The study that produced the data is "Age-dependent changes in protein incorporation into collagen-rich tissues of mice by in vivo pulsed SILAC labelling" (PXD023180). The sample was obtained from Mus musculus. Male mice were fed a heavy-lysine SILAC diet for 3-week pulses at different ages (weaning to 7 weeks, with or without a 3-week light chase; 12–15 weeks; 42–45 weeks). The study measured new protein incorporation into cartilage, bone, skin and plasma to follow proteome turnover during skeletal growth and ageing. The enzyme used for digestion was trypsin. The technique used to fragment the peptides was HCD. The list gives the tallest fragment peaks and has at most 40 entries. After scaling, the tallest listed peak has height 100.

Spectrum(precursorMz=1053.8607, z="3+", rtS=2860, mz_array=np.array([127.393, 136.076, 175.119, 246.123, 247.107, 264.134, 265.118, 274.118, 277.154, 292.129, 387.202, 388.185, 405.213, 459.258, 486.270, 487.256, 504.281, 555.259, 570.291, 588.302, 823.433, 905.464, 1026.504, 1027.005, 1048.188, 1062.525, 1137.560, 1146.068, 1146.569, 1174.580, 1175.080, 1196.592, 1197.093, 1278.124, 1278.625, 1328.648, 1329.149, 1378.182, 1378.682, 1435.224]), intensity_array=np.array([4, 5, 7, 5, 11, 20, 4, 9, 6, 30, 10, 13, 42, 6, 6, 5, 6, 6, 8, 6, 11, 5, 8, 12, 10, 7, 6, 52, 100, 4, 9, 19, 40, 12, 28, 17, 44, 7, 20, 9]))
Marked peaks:
  175.119 y1 +R
  823.433 y7
  1026.504 y19²⁺
  1146.068 y22²⁺ +PAA
  1196.592 y23²⁺ +T
  1278.124 y24²⁺ +Y
  1328.648 y25²⁺ +T
  1378.182 y26²⁺ +V
  292.129 b2 +QY
  405.213 b3 +L
  504.281 b4 +V
  1137.560 y22-NH3²⁺
  274.118 b2-H2O
  387.202 b3-H2O
  388.185 b3-NH3
  486.270 b4-H2O
  487.256 b4-NH3
  588.302 b5-NH3
  264.134 a2
  1048.188 p-NH3³⁺
  247.107 int(TY-H2O)
  265.118 int(TY)
  277.154 int(YL)
  136.076 imm. Y
  1027.005 y19²⁺+i
  1146.569 y22²⁺+i
  1197.093 y23²⁺+i
  1278.625 y24²⁺+i
  1329.149 y25²⁺+i
  1378.682 y26²⁺+i
Best match: QYLVTYTPAAGGETQEVTVRGDTTTTMLR
Confidence: 0.90
Modified residues: none
Chemical formula: C135H219N37O48S
Theoretical neutral mass: 3158.5554 Da
Mass error: +1.5 ppm
Explained intensity: 90%
Bond coverage: 9 of 28
Source protein: Collagen alpha-1(XII) chain (Col12a1, Q60847)
Species: Mus musculus